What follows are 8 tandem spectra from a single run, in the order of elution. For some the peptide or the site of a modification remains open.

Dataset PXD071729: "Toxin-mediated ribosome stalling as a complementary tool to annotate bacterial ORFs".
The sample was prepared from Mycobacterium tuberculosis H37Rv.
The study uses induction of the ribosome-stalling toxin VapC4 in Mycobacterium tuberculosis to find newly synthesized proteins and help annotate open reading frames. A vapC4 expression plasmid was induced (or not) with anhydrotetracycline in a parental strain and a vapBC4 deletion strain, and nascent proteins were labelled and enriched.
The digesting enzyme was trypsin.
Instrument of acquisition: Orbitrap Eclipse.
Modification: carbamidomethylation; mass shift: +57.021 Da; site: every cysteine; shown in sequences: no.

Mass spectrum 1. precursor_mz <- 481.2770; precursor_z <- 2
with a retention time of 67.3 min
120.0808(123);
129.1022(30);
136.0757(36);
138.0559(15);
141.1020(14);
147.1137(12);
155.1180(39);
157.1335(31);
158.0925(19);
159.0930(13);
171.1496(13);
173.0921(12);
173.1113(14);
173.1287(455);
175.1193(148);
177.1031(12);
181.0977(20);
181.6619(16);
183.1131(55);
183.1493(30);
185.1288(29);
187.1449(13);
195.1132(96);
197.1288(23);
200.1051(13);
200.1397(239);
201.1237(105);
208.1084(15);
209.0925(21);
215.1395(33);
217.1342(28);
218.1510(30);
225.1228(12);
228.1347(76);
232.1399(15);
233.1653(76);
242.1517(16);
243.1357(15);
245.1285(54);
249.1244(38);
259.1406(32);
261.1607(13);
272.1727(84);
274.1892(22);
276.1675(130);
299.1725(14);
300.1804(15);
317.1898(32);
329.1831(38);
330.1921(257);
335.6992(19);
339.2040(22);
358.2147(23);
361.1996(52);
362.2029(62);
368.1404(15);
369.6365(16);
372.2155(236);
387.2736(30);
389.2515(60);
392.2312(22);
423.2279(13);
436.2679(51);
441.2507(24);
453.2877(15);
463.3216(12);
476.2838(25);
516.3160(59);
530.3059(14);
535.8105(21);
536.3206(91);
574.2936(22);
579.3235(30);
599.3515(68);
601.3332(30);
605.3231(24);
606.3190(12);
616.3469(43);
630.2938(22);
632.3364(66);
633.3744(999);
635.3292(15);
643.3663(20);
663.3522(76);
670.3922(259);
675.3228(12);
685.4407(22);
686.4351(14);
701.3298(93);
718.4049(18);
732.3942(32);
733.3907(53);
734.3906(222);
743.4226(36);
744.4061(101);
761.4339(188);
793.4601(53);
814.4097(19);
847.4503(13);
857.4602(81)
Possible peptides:
1) SLQPFITR (very strong, 99%)
Modified residues: none
Precursor neutral mass: 960.539 Da
Peak labels: 175.1193 [y1]; 276.1675 [y2]; 389.2515 [y3]; 536.3206 [y4]; 633.3744 [y5]; 317.1898 [y5++]; 761.4339 [y6]; 201.1237 [b2]; 329.1831 [b3]; 158.0925 [y1-NH3]; 259.1406 [y2-NH3]; 616.3469 [y5-NH3]; 743.4226 [y6-H2O]; 744.4061 [y6-NH3]; 372.2155 [y6-H2O++]; 183.1131 [b2-H2O]; 173.1287 [a2]; 187.1449 [internal IT-CO]; 197.1288 [internal IT-H2O]; 215.1395 [internal IT]; 217.1342 [internal PF-CO]; 233.1653 [internal FI-CO]; 242.1517 [internal LQ]; 245.1285 [internal PF]; 261.1607 [internal FI]; 339.2040 [internal LQP]; 358.2147 [internal PFI]; 120.0808 [Imm-F]
Probable co-eluting peptide: NLAM(ox)ELVR, charge 2, m/z 481.26; its peaks: 228.1347 [b2]; 274.1892 [y2]; 299.1725 [b3]; 387.2736 [y3]; 516.3160 [y4]; 663.3522 [y5]; 734.3906 [y6]

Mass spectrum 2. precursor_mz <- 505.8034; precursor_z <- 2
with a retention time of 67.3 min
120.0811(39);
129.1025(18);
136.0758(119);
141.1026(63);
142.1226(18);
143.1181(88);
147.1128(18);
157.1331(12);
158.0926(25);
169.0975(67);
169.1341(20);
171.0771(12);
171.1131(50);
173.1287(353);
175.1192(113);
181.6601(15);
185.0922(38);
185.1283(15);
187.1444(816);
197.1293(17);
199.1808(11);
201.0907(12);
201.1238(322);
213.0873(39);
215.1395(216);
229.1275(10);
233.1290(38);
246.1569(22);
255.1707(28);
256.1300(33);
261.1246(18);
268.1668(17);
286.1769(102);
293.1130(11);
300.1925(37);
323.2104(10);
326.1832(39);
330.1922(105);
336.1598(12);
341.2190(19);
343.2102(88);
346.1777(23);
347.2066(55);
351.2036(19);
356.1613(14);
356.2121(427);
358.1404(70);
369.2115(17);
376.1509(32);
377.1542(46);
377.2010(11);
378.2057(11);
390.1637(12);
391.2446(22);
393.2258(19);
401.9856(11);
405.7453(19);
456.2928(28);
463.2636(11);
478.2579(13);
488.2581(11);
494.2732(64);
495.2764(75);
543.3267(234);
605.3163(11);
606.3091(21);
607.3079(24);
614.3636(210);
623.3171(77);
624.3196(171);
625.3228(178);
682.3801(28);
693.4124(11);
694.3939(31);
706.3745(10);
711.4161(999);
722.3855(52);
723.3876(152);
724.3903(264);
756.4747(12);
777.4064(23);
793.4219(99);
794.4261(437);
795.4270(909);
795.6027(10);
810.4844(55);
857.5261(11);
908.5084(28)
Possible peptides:
1) SLVPASLPAR (very strong, 99%)
Modified residues: none
Precursor neutral mass: 1009.592 Da
Peak labels: 175.1192 [y1]; 246.1569 [y2]; 343.2102 [y3]; 456.2928 [y4]; 543.3267 [y5]; 614.3636 [y6]; 711.4161 [y7]; 356.2121 [y7++]; 810.4844 [y8]; 405.7453 [y8++]; 201.1238 [b2]; 300.1925 [b3]; 158.0926 [y1-NH3]; 229.1275 [y2-NH3]; 326.1832 [y3-NH3]; 693.4124 [y7-H2O]; 694.3939 [y7-NH3]; 347.2066 [y7-H2O++]; 173.1287 [a2]; 256.1300 [internal PAS]; 268.1668 [internal VPA]; 369.2115 [internal PASL]
Probable co-eluting peptide: TLAVETFAR, charge 2, m/z 504.28; its peaks: 215.1395 [b2]; 286.1769 [b3]; 393.2258 [y3]; 494.2732 [y4]; 623.3171 [y5]; 722.3855 [y6]; 793.4219 [y7]

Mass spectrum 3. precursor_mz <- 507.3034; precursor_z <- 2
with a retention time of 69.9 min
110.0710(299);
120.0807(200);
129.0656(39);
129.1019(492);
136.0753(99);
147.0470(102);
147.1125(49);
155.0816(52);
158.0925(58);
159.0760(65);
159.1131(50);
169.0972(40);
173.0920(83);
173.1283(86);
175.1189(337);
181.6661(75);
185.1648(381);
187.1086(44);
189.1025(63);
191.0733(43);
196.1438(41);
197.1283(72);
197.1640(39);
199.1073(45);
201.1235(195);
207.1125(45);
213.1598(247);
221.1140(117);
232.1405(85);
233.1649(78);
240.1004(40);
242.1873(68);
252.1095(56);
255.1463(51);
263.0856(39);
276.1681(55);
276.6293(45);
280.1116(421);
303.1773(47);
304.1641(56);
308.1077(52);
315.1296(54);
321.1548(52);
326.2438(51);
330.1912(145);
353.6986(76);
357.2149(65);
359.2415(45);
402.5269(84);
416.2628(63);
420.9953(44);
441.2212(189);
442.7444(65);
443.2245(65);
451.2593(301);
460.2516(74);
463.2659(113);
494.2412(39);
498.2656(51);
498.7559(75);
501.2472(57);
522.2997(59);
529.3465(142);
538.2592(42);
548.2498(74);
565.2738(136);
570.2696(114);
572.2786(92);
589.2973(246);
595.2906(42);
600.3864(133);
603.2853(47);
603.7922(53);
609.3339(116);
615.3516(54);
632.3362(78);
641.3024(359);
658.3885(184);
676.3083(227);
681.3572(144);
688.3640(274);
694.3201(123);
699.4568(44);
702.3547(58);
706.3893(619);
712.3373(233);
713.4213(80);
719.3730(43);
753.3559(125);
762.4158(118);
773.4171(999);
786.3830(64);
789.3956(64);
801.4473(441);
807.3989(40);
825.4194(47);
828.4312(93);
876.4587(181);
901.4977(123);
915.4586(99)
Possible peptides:
1) VLLVEVEGR (very strong, 99%)
Modified residues: none
Precursor neutral mass: 1012.592 Da
Peak labels: 175.1189 [y1]; 232.1405 [y2]; 460.2516 [y4]; 589.2973 [y5]; 688.3640 [y6]; 801.4473 [y7]; 213.1598 [b2]; 326.2438 [b3]; 158.0925 [y1-NH3]; 443.2245 [y4-NH3]; 185.1648 [a2]
Probable co-eluting peptide: EALHDQLAAEHER, charge 3, m/z 506.91; its peaks: 304.1641 [y2]; 441.2212 [y3]; 641.3024 [y5]; 694.3201 [b6]; 712.3373 [y6]; 807.3989 [b7]; 825.4194 [y7]

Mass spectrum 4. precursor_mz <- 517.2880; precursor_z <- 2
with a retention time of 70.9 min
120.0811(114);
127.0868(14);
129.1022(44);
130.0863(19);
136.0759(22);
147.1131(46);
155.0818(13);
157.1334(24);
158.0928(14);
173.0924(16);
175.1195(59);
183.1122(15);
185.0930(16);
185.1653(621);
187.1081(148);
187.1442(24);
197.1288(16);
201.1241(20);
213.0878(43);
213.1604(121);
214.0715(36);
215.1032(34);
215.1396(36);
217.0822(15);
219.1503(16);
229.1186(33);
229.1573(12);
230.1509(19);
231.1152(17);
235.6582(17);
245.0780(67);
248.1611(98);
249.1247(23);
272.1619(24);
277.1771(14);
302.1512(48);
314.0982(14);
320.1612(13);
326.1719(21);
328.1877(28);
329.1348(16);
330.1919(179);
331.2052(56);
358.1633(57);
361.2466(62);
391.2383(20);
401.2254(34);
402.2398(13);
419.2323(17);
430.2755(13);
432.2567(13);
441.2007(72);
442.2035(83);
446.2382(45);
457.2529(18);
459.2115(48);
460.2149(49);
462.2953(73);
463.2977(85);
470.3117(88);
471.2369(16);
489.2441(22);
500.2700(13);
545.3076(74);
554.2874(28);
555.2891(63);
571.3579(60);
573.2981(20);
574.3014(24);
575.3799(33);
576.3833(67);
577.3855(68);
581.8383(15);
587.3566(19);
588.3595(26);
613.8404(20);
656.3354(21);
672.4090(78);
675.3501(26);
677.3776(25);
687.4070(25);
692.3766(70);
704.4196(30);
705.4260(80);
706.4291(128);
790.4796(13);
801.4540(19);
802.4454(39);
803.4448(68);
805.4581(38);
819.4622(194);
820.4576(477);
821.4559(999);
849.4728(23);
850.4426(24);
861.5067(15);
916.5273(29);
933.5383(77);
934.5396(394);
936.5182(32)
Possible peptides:
1) DVFTTPVVR (strong, 90%)
Modified residues: none
Precursor neutral mass: 1032.561 Da
Peak labels: 175.1195 [y1]; 470.3117 [y4]; 235.6582 [y4++]; 571.3579 [y5]; 672.4090 [y6]; 215.1032 [b2]; 158.0928 [y1-NH3]; 277.1771 [y5-H2O++]; 802.4454 [y7-NH3]; 187.1081 [a2]; 120.0811 [Imm-F]
Probable co-eluting peptide: VLDELTLTK, charge 2, m/z 516.30; its peaks: 147.1131 [y1]; 213.1604 [b2]; 248.1611 [y2]; 328.1877 [b3]; 361.2466 [y3]; 462.2953 [y4]; 575.3799 [y5]; 704.4196 [y6]

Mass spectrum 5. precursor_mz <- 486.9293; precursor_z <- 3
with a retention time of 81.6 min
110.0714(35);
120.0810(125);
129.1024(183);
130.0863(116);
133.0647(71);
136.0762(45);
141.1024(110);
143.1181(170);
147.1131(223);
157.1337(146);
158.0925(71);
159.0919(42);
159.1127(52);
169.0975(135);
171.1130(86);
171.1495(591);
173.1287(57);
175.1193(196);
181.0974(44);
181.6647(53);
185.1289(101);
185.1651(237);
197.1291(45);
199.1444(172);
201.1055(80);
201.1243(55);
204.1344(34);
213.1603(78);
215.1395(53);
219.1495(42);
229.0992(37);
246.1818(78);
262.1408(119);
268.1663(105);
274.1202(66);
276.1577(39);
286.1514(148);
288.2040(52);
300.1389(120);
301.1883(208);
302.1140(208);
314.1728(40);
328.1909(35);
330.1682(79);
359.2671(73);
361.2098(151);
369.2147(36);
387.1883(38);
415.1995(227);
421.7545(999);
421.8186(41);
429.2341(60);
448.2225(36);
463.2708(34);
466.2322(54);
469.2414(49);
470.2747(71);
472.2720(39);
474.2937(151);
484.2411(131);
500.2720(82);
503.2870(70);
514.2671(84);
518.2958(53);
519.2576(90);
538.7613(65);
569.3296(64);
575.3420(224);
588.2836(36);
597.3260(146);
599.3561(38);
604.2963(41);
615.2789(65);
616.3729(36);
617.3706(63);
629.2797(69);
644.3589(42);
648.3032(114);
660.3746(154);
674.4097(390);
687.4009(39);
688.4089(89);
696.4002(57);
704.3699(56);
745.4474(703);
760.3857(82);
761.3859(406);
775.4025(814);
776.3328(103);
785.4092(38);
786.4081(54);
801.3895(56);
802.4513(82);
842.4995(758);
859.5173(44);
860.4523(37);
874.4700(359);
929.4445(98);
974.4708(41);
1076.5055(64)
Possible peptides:
1) LAVVFGAGGDRDPGK (strong, 90%)
Modified residues: none
Precursor neutral mass: 1457.766 Da
Peak labels: 147.1131 [y1]; 204.1344 [y2]; 301.1883 [y3]; 801.3895 [y8]; 929.4445 [y10]; 1076.5055 [y11]; 538.7613 [y11++]; 185.1289 [b2]; 129.1024 [y1-H2O]; 130.0863 [y1-NH3]; 157.1337 [a2]; 120.0810 [Imm-F]

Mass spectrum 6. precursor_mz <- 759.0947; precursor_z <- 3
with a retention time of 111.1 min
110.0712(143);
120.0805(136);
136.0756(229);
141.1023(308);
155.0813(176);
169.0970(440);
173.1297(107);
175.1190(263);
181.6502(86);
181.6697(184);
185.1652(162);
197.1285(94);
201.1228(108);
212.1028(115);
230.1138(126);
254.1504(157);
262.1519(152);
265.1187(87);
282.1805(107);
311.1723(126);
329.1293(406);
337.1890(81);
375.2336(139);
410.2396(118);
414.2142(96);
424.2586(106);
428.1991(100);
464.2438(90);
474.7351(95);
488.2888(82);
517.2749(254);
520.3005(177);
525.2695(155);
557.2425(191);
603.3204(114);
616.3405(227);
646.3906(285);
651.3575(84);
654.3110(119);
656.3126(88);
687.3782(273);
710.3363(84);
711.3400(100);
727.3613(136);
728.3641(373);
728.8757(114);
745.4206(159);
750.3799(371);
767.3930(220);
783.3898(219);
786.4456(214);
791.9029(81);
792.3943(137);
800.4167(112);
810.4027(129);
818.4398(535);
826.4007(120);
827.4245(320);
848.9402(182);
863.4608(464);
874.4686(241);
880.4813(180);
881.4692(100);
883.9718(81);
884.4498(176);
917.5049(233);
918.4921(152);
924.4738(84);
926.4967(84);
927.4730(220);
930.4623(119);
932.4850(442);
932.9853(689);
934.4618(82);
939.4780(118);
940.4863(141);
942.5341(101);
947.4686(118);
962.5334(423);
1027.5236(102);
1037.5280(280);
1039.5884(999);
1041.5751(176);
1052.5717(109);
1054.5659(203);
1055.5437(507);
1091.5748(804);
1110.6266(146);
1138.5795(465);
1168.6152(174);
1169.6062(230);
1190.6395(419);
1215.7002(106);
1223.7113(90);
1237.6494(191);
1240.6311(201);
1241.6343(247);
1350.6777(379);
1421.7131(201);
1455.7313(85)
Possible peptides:
1) TAPVEGGDVLLLAPGVVAVGVGER (strong, 90%)
Modified residues: none
Precursor neutral mass: 2274.262 Da
Peak labels: 175.1190 [y1]; 517.2749 [y5]; 616.3405 [y6]; 687.3782 [y7]; 786.4456 [y8]; 942.5341 [y10]; 1039.5884 [y11]; 520.3005 [y11++]; 1110.6266 [y12]; 1223.7113 [y13]; 826.4007 [b9]; 939.4780 [b10]; 1052.5717 [b11]; 155.0813 [b2-H2O]
Probable co-eluting peptide: GATVLAHNYQLPAIQDVADHVGDSLALSR, charge 4, m/z 758.65; its peaks: 230.1138 [b3]; 262.1519 [y2]; 375.2336 [y3]; 646.3906 [y6]; 818.4398 [y8]; 917.5049 [y9]; 927.4730 [b9]; 1054.5659 [y10]; 1168.6152 [b11]; 1240.6311 [y12]

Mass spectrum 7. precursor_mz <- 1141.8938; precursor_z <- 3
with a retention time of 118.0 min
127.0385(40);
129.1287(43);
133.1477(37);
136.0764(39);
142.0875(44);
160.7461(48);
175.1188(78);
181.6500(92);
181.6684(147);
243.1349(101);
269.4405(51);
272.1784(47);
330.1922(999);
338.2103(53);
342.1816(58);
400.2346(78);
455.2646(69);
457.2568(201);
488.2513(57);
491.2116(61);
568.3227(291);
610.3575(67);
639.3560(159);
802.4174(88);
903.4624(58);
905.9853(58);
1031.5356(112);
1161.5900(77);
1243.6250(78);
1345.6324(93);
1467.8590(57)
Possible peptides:
1) ELLAQMPPFLTGGSMIETVTM(ox)EGATYAPAPQR (weak, 45%)
2) ELLAQM(ox)PPFLTGGSMIETVTMEGATYAPAPQR (very weak, 25%)
3) ELLAQMPPFLTGGSM(ox)IETVTMEGATYAPAPQR (very weak, 15%)
The fragments leave the site open.
Precursor neutral mass: 3422.660 Da
Peak labels, assuming the first: 175.1188 [y1]; 400.2346 [y3]; 568.3227 [y5]; 639.3560 [y6]; 802.4174 [y7]; 903.4624 [y8]; 1031.5356 [y10]; 243.1349 [b2]; 338.2103 [b3-H2O]; 342.1816 [internal PPF]; 455.2646 [internal PPFL]; 136.0764 [Imm-Y]

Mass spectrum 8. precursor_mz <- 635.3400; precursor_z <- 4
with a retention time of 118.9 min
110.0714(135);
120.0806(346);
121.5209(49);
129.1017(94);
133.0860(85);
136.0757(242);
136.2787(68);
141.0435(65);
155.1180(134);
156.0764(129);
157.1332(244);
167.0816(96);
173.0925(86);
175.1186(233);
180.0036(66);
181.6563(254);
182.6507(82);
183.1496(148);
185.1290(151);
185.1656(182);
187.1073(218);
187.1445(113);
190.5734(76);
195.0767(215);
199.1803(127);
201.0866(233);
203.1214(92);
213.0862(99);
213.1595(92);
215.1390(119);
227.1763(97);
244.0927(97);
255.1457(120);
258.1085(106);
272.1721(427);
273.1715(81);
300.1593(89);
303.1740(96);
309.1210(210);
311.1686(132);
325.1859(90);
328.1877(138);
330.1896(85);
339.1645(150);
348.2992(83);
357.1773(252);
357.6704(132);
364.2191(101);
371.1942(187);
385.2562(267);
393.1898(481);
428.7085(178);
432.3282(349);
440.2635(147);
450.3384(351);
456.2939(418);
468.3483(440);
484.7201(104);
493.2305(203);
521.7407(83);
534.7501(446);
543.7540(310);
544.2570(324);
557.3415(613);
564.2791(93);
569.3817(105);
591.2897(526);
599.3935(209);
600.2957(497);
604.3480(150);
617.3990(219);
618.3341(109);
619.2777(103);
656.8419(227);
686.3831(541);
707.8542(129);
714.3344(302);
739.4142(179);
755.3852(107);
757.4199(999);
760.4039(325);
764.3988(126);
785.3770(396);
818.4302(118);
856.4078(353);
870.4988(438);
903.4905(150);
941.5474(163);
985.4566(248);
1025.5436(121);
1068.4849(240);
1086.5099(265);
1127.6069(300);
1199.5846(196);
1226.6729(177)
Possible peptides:
1) RPSVCNAAETLLVDAAIAETALPR (very strong, 99%)
Modified residues: only the fixed ones
Precursor neutral mass: 2537.331 Da
Peak labels: 175.1186 [y1]; 272.1721 [y2]; 385.2562 [y3]; 456.2939 [y4]; 557.3415 [y5]; 686.3831 [y6]; 757.4199 [y7]; 870.4988 [y8]; 941.5474 [y9]; 1127.6069 [y11]; 1226.6729 [y12]; 440.2635 [b4]; 600.2957 [b5]; 714.3344 [b6]; 357.6704 [b6++]; 785.3770 [b7]; 393.1898 [b7++]; 856.4078 [b8]; 428.7085 [b8++]; 985.4566 [b9]; 493.2305 [b9++]; 1086.5099 [b10]; 543.7540 [b10++]; 1199.5846 [b11]; 656.8419 [b12++]; 255.1457 [y2-NH3]; 739.4142 [y7-H2O]; 484.7201 [b9-NH3++]; 1068.4849 [b10-H2O]; 534.7501 [b10-H2O++]; 591.2897 [b11-H2O++]; 157.1332 [internal AI-CO]; 173.0925 [internal TA]; 185.1290 [internal AI]; 185.1656 [internal LV-CO]; 187.1073 [internal SV]; 187.1445 [internal TL-CO]; 199.1803 [internal LL-CO]; 201.0866 [internal AE]; 213.1595 [internal LV]; 215.1390 [internal TL]; 227.1763 [internal LL]; 258.1085 [internal DAA]; 328.1877 [internal LVD]; 357.1773 [internal VDAA]; 371.1942 [internal DAAI]; 544.2570 [b10++ isotope]